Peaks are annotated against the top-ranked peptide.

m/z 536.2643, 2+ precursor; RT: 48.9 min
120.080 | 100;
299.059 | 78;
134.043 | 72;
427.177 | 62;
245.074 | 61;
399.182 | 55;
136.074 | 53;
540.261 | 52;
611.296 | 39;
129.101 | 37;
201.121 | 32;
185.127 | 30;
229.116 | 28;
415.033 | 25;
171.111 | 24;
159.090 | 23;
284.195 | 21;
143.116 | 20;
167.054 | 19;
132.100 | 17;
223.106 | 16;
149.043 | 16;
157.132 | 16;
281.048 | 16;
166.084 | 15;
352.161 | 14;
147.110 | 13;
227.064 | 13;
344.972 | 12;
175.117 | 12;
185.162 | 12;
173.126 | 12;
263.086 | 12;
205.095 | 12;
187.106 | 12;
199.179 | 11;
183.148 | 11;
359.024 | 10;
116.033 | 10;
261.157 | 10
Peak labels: 116.033: y1-H2O; 134.043: y1; 245.074: y2-H2O; 263.086: y2; 284.195: LAV internal; 399.182: a4; 427.177: b4; 540.261: b5; 611.296: b6
Sequences that fit:
  [Gln->pyro-Glu]-QSDILAVVED [0.99]
Modified residues: cyclisation to pyroglutamate on the N-terminus; Chemical formula: C46H74N10O19; Calculated mass: 1070.5132 Da; Error: +0.8 ppm; Bonds covered: 5 of 9; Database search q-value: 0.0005; Neutral mass: 1070.514 Da

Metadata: Recorded for this sample: organism: human gut metagenome; material: feces (ex vivo cultured gut microbiota). The proteins had been digested by trypsin. Fragmentation was carried out by HCD, with Orbitrap Exploris 480 as the instrument.